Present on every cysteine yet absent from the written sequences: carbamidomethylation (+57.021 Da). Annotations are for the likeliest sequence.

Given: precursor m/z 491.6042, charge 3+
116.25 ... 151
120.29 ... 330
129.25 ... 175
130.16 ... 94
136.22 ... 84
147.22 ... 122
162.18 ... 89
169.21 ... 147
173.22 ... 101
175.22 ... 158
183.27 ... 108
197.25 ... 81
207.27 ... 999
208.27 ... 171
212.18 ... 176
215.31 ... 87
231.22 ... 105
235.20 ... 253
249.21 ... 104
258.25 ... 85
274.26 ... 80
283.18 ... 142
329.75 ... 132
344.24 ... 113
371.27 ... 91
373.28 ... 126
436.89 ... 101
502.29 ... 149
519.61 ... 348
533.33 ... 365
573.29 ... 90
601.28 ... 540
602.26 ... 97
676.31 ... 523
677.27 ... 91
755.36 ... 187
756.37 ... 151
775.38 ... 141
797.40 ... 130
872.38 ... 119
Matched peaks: y1+ = 175.22 | y2+ = 274.26 | y3+ = 373.28 | y4+ = 533.33 | y5+ = 676.31 | y6+ = 775.38 | y7+ = 872.38 | y7++ = 436.89 | b3+ = 371.27 | b4+ = 502.29 | b5+ = 601.28 | b7+ = 797.40 | a5+ = 573.29 | b5+ isotope = 602.26 | y5+ isotope = 677.27
Ranked matches:
#1 KLEMVPVE(me)CVVR	highly likely
Modified residues: methylation on E8
Chemical formula: C64H113N17O18S2
Measured neutral mass: 1471.791 Da
Residues the ladder does not order: K1-E3

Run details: Derived from Salmonella phage SPN3US. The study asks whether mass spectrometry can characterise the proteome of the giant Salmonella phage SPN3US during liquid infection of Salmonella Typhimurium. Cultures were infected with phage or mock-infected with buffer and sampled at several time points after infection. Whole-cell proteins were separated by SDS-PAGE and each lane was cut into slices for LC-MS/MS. Experimental condition: material: cells; medium: M9CA medium with glucose. Protease for the digest: trypsin. Data were collected on Orbitrap Fusion Lumos. Fragment masses are of low resolution, good to about 0.5 m/z.